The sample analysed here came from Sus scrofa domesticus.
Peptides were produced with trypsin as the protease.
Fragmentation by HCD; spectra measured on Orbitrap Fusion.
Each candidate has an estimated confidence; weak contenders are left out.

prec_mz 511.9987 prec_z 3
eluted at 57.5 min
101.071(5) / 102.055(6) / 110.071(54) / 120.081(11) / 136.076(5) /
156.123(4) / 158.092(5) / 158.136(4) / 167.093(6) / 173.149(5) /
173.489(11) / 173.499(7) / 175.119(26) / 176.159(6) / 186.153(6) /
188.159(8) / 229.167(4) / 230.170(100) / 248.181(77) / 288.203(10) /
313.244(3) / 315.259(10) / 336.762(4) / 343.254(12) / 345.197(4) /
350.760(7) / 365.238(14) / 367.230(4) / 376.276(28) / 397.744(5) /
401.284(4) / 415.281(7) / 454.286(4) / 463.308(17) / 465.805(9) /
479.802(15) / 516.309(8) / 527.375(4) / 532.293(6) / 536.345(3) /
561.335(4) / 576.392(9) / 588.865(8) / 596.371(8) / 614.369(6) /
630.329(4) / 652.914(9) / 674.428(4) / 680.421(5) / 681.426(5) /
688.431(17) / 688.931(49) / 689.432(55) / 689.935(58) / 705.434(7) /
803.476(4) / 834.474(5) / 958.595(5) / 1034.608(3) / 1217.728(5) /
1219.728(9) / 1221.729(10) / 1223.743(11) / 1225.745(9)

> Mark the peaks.
- 376.276: y1 +K[+229.1629]
- 463.308: y2 +S
- 576.392: y3 +I
- 705.434: y4 +E
- 834.474: y5 +E
- 596.371: y6^2 +K[+229.1629]
- 343.254: b1 +[+229.1629]-L
- 350.760: b2^2 +K[+229.1629]
- 415.281: b3^2 +E
- 958.595: b4 +E
- 479.802: b4^2
- 536.345: b5^2 +I
- 315.259: a1
- 102.055: immonium E
- 230.170: whole tag

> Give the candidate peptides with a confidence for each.
* [+229.1629]-LK[+229.1629]EEISK[+229.1629] 0.98

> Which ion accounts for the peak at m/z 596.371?
m/z 596.371 is y6^2: the last 6 residues (KEEISK), charge 2+.

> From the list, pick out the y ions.
y1, y2, y3, y4, y5 and y6.

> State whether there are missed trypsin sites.
1 altogether: after K2.